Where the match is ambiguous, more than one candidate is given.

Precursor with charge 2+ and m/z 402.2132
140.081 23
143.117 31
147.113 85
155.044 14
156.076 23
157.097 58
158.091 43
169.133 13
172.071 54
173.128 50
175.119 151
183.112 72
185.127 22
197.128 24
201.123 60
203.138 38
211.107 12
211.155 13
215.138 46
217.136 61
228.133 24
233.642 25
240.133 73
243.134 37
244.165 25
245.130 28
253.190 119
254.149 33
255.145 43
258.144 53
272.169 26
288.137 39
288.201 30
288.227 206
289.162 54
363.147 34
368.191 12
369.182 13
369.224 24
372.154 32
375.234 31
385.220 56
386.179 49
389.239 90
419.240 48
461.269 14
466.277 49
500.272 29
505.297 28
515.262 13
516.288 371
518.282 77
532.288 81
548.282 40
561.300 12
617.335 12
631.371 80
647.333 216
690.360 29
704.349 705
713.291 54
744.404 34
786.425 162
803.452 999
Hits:
1. VGMLNGGR 99%
Modified residues: none
Precursor mass error: -0.1 ppm
Intensity explained: 33%
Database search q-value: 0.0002
Protein: SEC23-interacting protein (SEC23IP, Q9Y6Y8)
Position in protein: 939-946
Observed mass: 802.412 Da
Explained peaks: 157.097 (b(2)), 158.091 (y(1)-NH3), 175.119 (y(1)), 288.137 (b(3)), 289.162 (y(3)), 386.179 (y(4)-NH3), 515.262 (b(5)), 516.288 (y(5)), 647.333 (y(6)), 704.349 (y(7))

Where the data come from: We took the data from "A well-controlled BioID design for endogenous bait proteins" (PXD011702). Organism of origin: Homo sapiens. Sample details: strain: HCT116; material: cells; treatment: doxorubicin and biotin; dose: doxorubicin 1 µM; biotin 50 µM; time: 24 h; medium: McCoy's 5A with dialyzed FBS; extract: streptavidin enrichment of biotinylated proteins. The digesting enzyme was trypsin. Instrument = Q Exactive. Processing: isotope clusters collapsed and converted to charge 1; other peaks left as measured.